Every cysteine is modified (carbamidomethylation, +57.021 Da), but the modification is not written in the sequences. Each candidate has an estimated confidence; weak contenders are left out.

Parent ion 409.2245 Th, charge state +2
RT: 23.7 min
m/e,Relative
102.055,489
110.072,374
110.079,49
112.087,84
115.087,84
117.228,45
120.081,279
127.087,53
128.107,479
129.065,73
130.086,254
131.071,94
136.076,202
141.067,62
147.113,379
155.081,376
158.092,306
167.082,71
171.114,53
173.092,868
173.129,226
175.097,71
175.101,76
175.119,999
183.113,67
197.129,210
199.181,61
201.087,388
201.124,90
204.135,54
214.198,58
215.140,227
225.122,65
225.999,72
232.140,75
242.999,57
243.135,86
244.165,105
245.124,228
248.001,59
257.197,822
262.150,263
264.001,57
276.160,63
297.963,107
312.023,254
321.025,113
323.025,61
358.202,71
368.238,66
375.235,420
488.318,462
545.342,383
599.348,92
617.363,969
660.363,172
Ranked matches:
- AEELLSR - very strong, 98%
PTMs: none; Molecular formula: C34H60N10O13; Calculated mass: 816.4341 Da; Share of listed intensity explained: 51%; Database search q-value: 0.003; Observed mass: 816.434 Da; Order not shown by the fragments: A1-E2
Peak annotations:
m/z 102.055: imm(E)
m/z 112.087: imm(R-NH3)
m/z 158.092: y1-NH3+
m/z 173.092: a2+
m/z 173.129: int. LS-CO
m/z 175.119: y1+
m/z 183.113: int. LS-H2O
m/z 201.087: b2+
m/z 201.124: int. LS
m/z 215.140: int. EL-CO
m/z 225.122: int. EL-H2O
m/z 243.135: int. EL
m/z 245.124: y2-NH3+
m/z 262.150: y2+
m/z 375.235: y3+
m/z 488.318: y4+
m/z 599.348: y5-H2O+
m/z 617.363: y5+

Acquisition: Material from Mus musculus was analysed. Label-free proteomics of mouse lymphatic endothelial cells and primary dendritic cells treated with IFN-gamma with or without the biogenic amine 3-HKA. Lysates were fractionated by 1D gel into bands and analysed in triplicate to find pathways that 3-HKA changes. Cell lysates separated by 1D SDS-PAGE, 8 gel bands per lane, in-gel reduction, alkylation and trypsin/Lys-C/GluC digestion, C18 desalting; nanoLC 120 min gradient, Q Exactive HF, DDA, positive mode. Sample conditions: extract: total cell lysate, 1D gel bands. The protein sample was treated with trypsin for digestion.